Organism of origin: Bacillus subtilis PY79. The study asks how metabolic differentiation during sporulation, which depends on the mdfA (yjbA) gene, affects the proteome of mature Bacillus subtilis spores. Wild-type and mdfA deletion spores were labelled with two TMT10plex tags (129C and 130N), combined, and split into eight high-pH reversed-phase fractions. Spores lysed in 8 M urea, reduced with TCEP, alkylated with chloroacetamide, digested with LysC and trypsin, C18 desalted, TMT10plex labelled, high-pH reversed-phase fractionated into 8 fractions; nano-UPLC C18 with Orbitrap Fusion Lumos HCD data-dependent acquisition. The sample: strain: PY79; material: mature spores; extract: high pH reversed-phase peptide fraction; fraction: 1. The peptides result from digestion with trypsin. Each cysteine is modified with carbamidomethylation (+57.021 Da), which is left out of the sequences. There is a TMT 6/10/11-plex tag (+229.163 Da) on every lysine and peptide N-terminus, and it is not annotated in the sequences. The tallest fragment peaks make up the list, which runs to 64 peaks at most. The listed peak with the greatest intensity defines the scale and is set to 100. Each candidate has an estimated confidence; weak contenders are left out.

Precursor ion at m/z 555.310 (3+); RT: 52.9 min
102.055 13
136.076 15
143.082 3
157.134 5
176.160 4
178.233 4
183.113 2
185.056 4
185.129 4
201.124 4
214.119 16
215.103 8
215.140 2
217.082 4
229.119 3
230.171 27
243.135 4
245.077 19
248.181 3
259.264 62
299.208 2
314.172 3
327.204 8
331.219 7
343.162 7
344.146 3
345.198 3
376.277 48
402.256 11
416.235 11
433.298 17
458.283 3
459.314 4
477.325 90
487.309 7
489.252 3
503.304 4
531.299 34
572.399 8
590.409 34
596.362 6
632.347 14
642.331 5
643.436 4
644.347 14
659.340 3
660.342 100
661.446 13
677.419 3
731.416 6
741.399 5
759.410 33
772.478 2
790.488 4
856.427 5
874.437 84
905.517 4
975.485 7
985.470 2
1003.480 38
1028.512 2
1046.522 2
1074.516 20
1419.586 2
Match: TAEEVDEALTK
Confidence: 0.99
Share of listed intensity explained: 77% | Cleavages seen: 10 of 10 | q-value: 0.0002 | Neutral mass: 1662.908 Da | Order not fixed by the main ion series: none
Explained peaks: 376.277 y1+ | 477.325 y2+ | 590.409 y3+ | 661.446 y4+ | 790.488 y5+ | 905.517 y6+ | 331.219 b1+ | 402.256 b2+ | 531.299 b3+ | 660.342 b4+ | 759.410 b5+ | 874.437 b6+ | 1003.480 b7+ | 1074.516 b8+ | 459.314 y2-H2O+ | 572.399 y3-H2O+ | 643.436 y4-H2O+ | 772.478 y5-H2O+ | 642.331 b4-H2O+ | 741.399 b5-H2O+ | 856.427 b6-H2O+ | 985.470 b7-H2O+ | 503.304 a3+ | 632.347 a4+ | 731.416 a5+ | 975.485 a7+ | 1046.522 a8+ | 157.134 AL-CO internal | 185.129 AL internal | 201.124 EV-CO internal | 215.103 VD internal | 215.140 LT internal | 217.082 DE-CO internal | 229.119 EV internal | 245.077 DE internal | 314.172 EAL internal | 344.146 EVD internal | 102.055 imm(E) | 230.171 cleaved tag